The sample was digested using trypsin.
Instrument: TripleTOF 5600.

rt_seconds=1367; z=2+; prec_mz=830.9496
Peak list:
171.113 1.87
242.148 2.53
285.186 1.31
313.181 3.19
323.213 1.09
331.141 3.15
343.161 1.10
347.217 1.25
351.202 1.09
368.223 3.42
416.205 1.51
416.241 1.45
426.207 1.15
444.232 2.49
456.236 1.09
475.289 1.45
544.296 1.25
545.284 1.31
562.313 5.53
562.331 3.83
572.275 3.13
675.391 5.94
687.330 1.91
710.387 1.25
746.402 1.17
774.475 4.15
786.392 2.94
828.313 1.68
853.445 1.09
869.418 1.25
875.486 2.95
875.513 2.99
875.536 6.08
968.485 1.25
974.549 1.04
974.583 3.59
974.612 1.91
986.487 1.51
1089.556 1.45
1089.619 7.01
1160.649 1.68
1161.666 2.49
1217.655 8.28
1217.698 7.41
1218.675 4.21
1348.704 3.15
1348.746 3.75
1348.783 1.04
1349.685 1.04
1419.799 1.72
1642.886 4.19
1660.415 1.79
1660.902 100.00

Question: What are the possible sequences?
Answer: LGAAMGADVTVLSQSLK
Estimated probability: 99%
Competing matches: none

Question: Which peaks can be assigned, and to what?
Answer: b2 171.113, b3 242.148, b4 313.181, internal GAAM 331.141, internal GADV 343.161, b5-18 426.207, b5 444.232, y4 475.289, y5-18 544.296, y5-17 545.284, y5 562.313, b7 572.275, y6 675.391, y14^2+ 710.387, y7 774.475, b9 786.392, b10-18 869.418, y8 875.513, b11-18 968.485, y9 974.583, b11 986.487, y10 1089.619, y11 1160.649, y12 1217.655, y13 1348.704

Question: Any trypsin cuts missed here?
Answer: Missed cleavages: none.

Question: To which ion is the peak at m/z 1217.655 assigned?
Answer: m/z 1217.655, ion y12, the last 12 residues (GADVTVLSQSLK), charge 1+.

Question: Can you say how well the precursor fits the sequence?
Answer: m/z (calc) = 830.9506; error = -1.1 ppm.

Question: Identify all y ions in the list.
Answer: y4, y5, y6, y7, y8, y9, y10, y11, y12, y13 and y14.